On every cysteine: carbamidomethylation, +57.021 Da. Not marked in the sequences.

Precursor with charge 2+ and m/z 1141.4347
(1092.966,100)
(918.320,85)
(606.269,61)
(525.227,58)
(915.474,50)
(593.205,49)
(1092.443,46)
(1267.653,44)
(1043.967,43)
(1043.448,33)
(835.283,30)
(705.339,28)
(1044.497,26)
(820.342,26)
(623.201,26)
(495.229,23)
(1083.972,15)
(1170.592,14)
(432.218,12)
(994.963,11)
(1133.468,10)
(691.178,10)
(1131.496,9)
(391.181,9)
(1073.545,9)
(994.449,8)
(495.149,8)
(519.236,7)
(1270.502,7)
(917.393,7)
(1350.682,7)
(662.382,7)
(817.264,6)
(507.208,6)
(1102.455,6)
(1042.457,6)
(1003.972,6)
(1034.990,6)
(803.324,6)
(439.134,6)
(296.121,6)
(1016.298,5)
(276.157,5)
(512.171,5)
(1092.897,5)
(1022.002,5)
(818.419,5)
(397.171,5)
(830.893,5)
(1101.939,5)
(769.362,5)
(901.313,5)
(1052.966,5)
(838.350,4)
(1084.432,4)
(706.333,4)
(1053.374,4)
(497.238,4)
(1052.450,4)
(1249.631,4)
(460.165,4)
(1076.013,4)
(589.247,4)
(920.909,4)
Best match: S[Phospho]RDAT[Phospho]PPVS[Phospho]PINMEDQER
Match probability: 40%
Precursor neutral mass: 2280.855 Da
Fragment ions: {"y3": 432.218, "b3": 439.134, "b5-H3PO4": 593.205, "b5": 691.178, "b9-H3PO4": 1053.374, "parent-H3PO4++": 1092.443, "y9": 1131.496}

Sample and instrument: Sample: Homo sapiens. The peptides come from proteins digested with trypsin. The spectra were recorded on autoflex.